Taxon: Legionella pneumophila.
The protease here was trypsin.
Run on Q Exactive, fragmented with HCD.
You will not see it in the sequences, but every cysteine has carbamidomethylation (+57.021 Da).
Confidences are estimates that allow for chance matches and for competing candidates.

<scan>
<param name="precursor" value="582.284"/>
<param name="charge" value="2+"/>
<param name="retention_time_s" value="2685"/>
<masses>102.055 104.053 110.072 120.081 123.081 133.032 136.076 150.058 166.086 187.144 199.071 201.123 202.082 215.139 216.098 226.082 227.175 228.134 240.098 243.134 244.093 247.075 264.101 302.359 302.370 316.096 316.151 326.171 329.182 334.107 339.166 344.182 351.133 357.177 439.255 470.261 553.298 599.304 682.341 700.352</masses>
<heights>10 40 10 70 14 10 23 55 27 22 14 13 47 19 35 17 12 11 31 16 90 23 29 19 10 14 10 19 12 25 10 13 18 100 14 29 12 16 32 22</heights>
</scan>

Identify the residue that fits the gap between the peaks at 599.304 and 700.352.
With a residue mass of 101.048, threonine (T) matches the gap of 101.048.

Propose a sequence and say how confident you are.
NEILETISNM [99%]

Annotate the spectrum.
102.055: imm. E
104.053: imm. M
150.058: y(1)
187.144: TI-CO internal
201.123: IS internal
202.082: SN internal
215.139: TI internal
216.098: a(2)
226.082: b(2)-H2O
227.175: IL internal
243.134: EI internal
244.093: b(2)
247.075: y(2)-NH3
264.101: y(2)
326.171: LET-H2O internal
329.182: a(3)
334.107: y(3)-NH3
339.166: b(3)-H2O
344.182: LET internal
351.133: y(3)
357.177: b(3)
470.261: b(4)
599.304: b(5)
682.341: b(6)-H2O
700.352: b(6)

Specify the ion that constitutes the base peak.
m/z 357.177 is b(3): the first 3 residues (NEI), charge 1+.